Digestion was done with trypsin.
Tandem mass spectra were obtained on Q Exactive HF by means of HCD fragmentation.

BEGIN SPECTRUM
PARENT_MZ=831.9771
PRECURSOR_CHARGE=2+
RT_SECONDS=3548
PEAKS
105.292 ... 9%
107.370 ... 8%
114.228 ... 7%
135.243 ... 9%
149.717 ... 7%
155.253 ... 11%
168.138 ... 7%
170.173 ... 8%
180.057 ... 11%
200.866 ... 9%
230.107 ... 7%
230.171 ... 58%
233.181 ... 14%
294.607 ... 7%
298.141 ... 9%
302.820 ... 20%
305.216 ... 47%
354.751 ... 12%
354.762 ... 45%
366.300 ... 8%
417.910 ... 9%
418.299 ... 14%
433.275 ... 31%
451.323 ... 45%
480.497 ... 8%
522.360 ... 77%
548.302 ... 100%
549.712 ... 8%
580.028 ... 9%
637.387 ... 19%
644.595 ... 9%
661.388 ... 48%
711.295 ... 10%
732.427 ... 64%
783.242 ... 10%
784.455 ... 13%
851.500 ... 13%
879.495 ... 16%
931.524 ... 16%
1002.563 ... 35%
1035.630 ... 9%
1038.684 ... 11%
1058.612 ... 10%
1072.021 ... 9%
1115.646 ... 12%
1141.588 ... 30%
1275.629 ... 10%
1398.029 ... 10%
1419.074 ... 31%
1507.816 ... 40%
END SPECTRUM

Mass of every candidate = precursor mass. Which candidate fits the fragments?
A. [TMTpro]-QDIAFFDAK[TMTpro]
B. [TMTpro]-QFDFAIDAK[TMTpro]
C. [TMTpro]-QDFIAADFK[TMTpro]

[TMTpro]-QDIAFFDAK[TMTpro], labeled A.

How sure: very high
Marked peaks: y1 451.323 | y2 522.360 | y3 637.387 | y4 784.455 | y5 931.524 | y6 1002.563 | y7 1115.646 | b1 433.275 | b2 548.302 | b3 661.388 | b4 732.427 | b5 879.495 | b7 1141.588 | a5 851.500 | tag ion 305.216